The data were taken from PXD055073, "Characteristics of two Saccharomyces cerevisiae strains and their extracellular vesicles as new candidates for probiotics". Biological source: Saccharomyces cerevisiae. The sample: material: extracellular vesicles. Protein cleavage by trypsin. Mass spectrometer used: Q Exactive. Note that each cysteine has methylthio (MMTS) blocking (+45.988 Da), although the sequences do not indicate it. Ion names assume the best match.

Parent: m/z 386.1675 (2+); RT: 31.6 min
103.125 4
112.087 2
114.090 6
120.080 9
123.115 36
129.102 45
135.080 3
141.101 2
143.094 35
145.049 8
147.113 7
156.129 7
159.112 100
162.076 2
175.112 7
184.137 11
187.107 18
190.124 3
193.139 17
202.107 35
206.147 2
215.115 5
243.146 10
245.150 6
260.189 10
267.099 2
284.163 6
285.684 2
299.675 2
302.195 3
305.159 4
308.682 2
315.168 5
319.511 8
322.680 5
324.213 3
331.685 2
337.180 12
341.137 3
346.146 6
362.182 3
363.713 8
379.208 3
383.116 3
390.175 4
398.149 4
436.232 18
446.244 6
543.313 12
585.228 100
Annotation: 379.21 (y3 +GFR) | 436.23 (y4 +G) | 585.23 (y5 +C) | 187.11 (b2 +SV) | 305.16 (y2-NH3) | 362.18 (y3-NH3) | 159.11 (a2) | 112.09 (R-NH3 immonium) | 120.08 (F immonium)
Rank 1: SVCGGFR (confidence 75%); or something else (confidence 25%)
Precursor neutral mass: 770.320 Da